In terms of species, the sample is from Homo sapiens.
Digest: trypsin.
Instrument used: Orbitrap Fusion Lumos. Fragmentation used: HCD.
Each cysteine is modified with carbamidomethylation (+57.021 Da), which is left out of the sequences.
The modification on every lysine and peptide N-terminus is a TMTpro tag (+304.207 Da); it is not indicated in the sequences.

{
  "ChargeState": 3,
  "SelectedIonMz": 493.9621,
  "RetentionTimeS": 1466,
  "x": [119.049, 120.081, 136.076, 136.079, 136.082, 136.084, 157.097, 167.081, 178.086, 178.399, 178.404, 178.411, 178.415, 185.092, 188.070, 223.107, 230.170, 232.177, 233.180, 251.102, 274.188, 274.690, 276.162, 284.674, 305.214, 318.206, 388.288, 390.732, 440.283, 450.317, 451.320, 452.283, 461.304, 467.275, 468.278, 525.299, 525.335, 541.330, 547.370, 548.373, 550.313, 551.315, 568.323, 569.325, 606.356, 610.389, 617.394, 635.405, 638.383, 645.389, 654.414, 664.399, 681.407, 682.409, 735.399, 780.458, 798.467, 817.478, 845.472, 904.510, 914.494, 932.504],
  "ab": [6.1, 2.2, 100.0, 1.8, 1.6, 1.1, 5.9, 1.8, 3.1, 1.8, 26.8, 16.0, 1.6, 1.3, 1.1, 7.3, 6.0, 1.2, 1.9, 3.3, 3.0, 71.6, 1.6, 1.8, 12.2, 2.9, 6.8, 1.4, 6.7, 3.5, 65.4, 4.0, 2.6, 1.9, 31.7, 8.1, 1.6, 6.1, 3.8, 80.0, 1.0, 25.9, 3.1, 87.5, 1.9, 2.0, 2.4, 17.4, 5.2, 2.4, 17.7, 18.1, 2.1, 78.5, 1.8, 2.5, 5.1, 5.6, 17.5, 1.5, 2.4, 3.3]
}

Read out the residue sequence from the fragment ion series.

The 3+ precursor at m/z 493.9621 corresponds to a neutral mass of 1478.864 Da.

For the y series, read from the C-terminus and start from water plus a proton (19.018):
y1 451.320: +432.302 = K(+304.21)
y2 548.373: +97.053 = P
y3 635.405: +87.032 = S
y4 798.467: +163.062 = Y
The whole peptide (MH+) lies 681.40 above the last y ion, matching a gap that this step does not resolve

The b series is read from the N-terminus and starts from a proton (1.007):
b1 468.278: +467.271 = Y with the terminal +304.21
b2 569.325: +101.047 = T
b3 682.409: +113.084 = L/I
b4 845.472: +163.063 = Y
b5 932.504: +87.032 = S
The last b ion falls 529.36 short of MH+ minus water, which corresponds to a gap that may be K(+304.21) + P (this step gives no order)

The peptide that matches is YTIYSPK, with a calculated mass of 1478.863 Da. Telling L from I takes more than these masses.

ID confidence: 0.99
Assigned peaks:
136.076 → immonium Y
569.325 → b2
548.373 → y2
682.409 → b3
274.690 → y2++
451.320 → y1
468.278 → b1
551.315 → b2-H2O
664.399 → b3-H2O
654.414 → a3
845.472 → b4
635.405 → y3
305.214 → cleaved tag
223.107 → int YS-CO
440.283 → a1
541.330 → a2
157.097 → int SP-CO
817.478 → a4
798.467 → y4
932.504 → b5
251.102 → int YS
318.206 → y3++
780.458 → y4-H2O
914.494 → b5-H2O
617.394 → y3-H2O
167.081 → int SP-H2O
904.510 → a5
390.732 → y4-H2O++
185.092 → int SP